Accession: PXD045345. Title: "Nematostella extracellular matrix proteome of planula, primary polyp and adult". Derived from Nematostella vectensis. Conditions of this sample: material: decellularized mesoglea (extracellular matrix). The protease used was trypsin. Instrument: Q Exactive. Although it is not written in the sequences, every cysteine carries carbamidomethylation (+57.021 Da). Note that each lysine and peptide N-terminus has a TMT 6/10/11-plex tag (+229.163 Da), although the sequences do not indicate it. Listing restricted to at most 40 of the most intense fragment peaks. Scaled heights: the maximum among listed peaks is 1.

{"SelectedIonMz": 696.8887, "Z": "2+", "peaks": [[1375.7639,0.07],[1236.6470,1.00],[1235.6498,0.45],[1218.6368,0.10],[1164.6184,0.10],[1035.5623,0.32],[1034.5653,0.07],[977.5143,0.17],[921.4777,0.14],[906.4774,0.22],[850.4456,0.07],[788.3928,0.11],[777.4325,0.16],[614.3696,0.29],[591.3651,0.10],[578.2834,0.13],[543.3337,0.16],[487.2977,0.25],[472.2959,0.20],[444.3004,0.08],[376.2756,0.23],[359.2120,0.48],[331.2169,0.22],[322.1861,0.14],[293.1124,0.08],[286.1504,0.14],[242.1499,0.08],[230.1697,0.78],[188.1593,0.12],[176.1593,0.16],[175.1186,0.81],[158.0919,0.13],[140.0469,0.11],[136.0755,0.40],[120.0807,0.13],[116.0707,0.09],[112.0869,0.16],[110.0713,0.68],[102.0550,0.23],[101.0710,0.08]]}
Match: EIAAYEALQR
P(correct): 0.99
Mods: only the fixed ones
Calculated monoisotopic mass: 1391.7612 Da
Matched intensity: 57%
Bond coverage: 8 of 9
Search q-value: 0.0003
Protein: ethanolamine-phosphate cytidylyltransferase (NEMVEDRAFT_v1g175500, A7SY83)
Protein positions: 356-365
Residues the ladder does not order: L8-Q9
Peaks accounted for: 175.1186 [y1+ +R], 487.2977 [y4+ +ALQ], 850.4456 [y7+ +AYE], 921.4777 [y8+ +A], 1034.5653 [y9+ +I], 359.2120 [b1+ +E], 472.2959 [b2+ +I], 543.3337 [b3+ +A], 614.3696 [b4+ +A], 777.4325 [b5+ +Y], 906.4774 [b6+ +E], 977.5143 [b7+ +A], 158.0919 [y1-NH3+], 286.1504 [y2-NH3+], 331.2169 [a1+], 444.3004 [a2+], 242.1499 [LQ internal], 293.1124 [YE internal], 101.0710 [Imm-Q], 102.0550 [Imm-E], 112.0869 [Imm-R-NH3], 136.0755 [Imm-Y], 230.1697 [cleaved tag]